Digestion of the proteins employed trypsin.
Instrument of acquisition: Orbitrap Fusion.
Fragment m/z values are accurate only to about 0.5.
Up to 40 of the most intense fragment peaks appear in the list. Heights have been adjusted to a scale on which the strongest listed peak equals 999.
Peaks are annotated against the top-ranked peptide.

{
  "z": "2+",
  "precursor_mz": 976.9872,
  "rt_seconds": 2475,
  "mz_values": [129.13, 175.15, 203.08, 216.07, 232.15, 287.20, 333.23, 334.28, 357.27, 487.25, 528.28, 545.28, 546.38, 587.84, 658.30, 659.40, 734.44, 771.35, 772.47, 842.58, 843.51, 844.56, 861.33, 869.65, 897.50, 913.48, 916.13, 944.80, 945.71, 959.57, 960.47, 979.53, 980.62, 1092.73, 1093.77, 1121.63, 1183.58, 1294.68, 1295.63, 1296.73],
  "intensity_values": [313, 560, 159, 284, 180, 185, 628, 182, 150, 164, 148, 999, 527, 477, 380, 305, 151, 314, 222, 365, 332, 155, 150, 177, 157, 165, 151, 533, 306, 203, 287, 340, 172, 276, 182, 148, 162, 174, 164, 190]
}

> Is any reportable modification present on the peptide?
The answer is no.

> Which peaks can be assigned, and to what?
175.15	y1 +R
333.23	y3 +SA
545.28	y5 +PD
658.30	y6 +L
771.35	y7 +L
842.58	y8 +A
979.53	y9 +H
1092.73	y10 +L
1294.68	y12 +SD
869.65	y17 2+
216.07	b2 +SK
287.20	b3 +A
487.25	b5 +EA
861.33	b9
528.28	y5-NH3
980.62	y9 M+1
1093.77	y10 M+1

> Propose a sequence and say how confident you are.
SKAEAGDSDLHALLPDSAR
Conf.: secure